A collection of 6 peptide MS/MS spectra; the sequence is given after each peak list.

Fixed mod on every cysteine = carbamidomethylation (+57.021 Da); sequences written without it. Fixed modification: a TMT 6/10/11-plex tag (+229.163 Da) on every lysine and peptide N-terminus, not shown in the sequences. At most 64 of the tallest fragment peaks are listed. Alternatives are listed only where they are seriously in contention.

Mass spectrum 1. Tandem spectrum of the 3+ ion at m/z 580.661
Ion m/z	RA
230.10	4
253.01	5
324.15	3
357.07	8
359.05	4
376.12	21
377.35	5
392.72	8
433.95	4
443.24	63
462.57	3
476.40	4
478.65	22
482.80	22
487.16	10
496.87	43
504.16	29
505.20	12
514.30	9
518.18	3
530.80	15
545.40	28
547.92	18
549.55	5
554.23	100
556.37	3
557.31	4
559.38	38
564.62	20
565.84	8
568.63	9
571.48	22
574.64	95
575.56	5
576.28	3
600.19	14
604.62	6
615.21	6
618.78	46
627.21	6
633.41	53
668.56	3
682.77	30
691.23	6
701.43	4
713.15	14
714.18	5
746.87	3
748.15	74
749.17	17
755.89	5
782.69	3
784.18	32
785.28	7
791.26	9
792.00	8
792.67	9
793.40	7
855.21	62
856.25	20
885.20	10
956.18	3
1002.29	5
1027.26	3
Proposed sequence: EQLLAAHDEQK (confidence 99%)
Ions assigned: 357.07 [b4++] | 376.12 [y1] | 392.72 [b5++] | 443.24 [y5++] | 478.65 [y6++] | 487.16 [b2 or y2-NH3] | 496.87 [b7++] | 504.16 [y2] | 505.20 [y2 13C] | 514.30 [y7++] | 545.40 [b8-H2O++] | 554.23 [b8++] | 574.64 [parent-H2O+++] | 600.19 [b3] | 615.21 [y3-H2O] | 618.78 [b9++] | 627.21 [y9++] | 633.41 [y3] | 682.77 [b10++] | 691.23 [y10++] | 713.15 [b4] | 714.18 [b4 13C] | 748.15 [y4] | 749.17 [y4 13C] | 784.18 [b5] | 785.28 [b5 13C] | 855.21 [b6] | 856.25 [b6 13C] | 885.20 [y5] | 956.18 [y6] | 1027.26 [y7]

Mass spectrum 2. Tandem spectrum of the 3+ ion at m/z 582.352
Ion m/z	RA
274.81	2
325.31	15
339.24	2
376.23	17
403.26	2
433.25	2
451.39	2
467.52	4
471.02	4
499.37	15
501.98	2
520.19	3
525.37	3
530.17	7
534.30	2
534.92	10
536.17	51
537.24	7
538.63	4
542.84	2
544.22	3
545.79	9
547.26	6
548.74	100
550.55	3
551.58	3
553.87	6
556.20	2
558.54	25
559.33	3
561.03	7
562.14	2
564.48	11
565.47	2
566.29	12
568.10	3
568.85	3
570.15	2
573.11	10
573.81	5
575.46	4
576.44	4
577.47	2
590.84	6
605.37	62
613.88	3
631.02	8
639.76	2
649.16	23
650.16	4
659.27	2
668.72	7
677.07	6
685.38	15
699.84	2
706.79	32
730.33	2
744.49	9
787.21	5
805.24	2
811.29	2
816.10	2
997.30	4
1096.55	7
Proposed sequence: LQVLQEGVLCK (confidence 99%)
Ions assigned: 325.31 [y3++] | 376.23 [y1] | 403.26 [y5++] | 499.37 [b7++] | 536.17 [y2] | 537.24 [y2 13C] | 548.74 [b8++] | 570.15 [b3] | 605.37 [b9++] | 649.16 [y3] | 650.16 [y3 13C] | 685.38 [b10++] | 730.33 [y4-H2O] | 805.24 [y5] | 811.29 [b5] | 1096.55 [b8]

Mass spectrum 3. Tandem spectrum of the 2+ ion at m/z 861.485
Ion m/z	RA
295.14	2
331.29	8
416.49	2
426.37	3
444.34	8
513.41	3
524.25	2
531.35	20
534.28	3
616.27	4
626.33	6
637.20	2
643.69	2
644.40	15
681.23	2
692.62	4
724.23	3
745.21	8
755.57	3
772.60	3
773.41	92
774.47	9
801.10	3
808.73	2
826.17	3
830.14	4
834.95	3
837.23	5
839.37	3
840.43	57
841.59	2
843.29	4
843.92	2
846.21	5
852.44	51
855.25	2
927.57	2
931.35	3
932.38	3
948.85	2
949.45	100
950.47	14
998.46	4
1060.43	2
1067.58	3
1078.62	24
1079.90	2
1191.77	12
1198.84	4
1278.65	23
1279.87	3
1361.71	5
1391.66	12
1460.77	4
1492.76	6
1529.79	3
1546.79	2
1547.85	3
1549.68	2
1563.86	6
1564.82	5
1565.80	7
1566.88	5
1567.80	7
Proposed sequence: TLSLEPGASLYVSR (confidence 99%)
Ions assigned: 331.29 [b1] | 426.37 [b2-H2O] | 444.34 [b2] | 513.41 [b3-H2O] | 524.25 [y4] | 531.35 [b3] | 626.33 [b4-H2O] | 637.20 [y5] | 644.40 [b4] | 724.23 [y6] | 755.57 [b5-H2O] | 773.41 [b5] | 774.47 [b5 13C] | 927.57 [b7] | 932.38 [y9-NH3] | 949.45 [y9] | 950.47 [y9 13C] | 998.46 [b8] | 1060.43 [y10-H2O] | 1067.58 [b9-H2O] | 1078.62 [y10] | 1191.77 [y11] | 1278.65 [y12] | 1361.71 [b11] | 1391.66 [y13] | 1460.77 [b12] | 1529.79 [b13-H2O] | 1547.85 [b13]

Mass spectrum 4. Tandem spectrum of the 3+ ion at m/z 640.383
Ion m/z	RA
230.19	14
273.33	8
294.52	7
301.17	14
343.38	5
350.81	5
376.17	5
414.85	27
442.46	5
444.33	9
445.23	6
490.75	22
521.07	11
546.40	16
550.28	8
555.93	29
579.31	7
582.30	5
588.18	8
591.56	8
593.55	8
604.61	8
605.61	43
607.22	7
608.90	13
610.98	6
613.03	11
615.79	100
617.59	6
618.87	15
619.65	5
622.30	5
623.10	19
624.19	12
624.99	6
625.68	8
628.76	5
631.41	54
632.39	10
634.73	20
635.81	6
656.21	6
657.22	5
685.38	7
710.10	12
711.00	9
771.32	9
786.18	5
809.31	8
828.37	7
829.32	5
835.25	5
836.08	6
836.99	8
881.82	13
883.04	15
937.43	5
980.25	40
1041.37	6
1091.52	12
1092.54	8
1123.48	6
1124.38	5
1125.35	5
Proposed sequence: KLQPGQVCSSK (confidence 99%)
Ions assigned: 350.81 [b2++] | 376.17 [y1] | 414.85 [b3++] | 546.40 [y8++] | 550.28 [y3] | 555.93 [b6++] | 605.61 [b7++] | 634.73 [parent-H2O+++] | 685.38 [b8++] | 809.31 [y5] | 937.43 [y6] | 1091.52 [y8] | 1092.54 [y8 13C]

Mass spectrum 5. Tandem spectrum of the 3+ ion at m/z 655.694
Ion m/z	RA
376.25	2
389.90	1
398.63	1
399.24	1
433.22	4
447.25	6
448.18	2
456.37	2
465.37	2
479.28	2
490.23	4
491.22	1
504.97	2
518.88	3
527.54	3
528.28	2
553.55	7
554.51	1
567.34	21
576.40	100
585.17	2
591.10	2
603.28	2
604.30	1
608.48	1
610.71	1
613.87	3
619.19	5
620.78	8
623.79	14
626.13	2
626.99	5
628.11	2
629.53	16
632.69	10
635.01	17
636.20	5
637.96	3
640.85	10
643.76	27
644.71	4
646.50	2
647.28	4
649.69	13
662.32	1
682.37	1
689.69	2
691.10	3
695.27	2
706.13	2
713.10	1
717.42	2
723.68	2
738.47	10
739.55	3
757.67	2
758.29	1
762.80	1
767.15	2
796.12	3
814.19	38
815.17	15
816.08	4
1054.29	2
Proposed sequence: EGPLSTPPPPGDTGGK (confidence 99%)
Ions assigned: 433.22 [y2] | 479.28 [y8++] | 490.23 [y3] | 491.22 [y3 13C] | 567.34 [y10-H2O++] | 576.40 [y10++] | 626.99 [y11++] | 649.69 [parent-H2O+++] | 695.27 [b5-H2O] | 738.47 [b13++] | 814.19 [b6] | 815.17 [b6 13C]

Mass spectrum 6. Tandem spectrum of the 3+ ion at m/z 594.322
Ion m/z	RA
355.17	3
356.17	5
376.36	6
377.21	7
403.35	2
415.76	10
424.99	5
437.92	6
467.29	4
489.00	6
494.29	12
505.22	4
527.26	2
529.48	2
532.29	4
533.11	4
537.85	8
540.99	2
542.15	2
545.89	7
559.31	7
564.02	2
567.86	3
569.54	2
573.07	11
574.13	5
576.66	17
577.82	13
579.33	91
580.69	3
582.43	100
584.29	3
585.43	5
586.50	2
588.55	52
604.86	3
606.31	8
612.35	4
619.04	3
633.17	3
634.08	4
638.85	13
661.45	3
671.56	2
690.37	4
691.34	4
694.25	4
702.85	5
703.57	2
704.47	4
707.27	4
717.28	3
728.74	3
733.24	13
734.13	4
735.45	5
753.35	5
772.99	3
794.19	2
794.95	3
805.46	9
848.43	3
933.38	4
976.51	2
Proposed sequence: VFSATLQNWQTTR (confidence 90%)
Ions assigned: 377.21 [y3] | 415.76 [b6-H2O++] | 505.22 [y4] | 588.55 [parent-H2O+++] | 606.31 [a4] | 638.85 [b9++] | 691.34 [y5] | 735.45 [b5] | 805.46 [y6] | 848.43 [b6] | 933.38 [y7] | 976.51 [b7]

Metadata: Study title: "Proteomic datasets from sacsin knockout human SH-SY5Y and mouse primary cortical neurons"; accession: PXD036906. Sample from Mus musculus. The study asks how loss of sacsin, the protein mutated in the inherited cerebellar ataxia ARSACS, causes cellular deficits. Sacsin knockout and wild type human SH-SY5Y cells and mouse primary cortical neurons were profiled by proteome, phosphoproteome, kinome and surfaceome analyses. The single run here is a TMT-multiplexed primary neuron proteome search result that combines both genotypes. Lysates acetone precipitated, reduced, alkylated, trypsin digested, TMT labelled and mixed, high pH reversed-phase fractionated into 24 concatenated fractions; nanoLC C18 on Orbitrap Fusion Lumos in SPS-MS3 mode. The digestion used trypsin. Fragmentation = CID. Fragment m/z values are accurate only to about 0.5.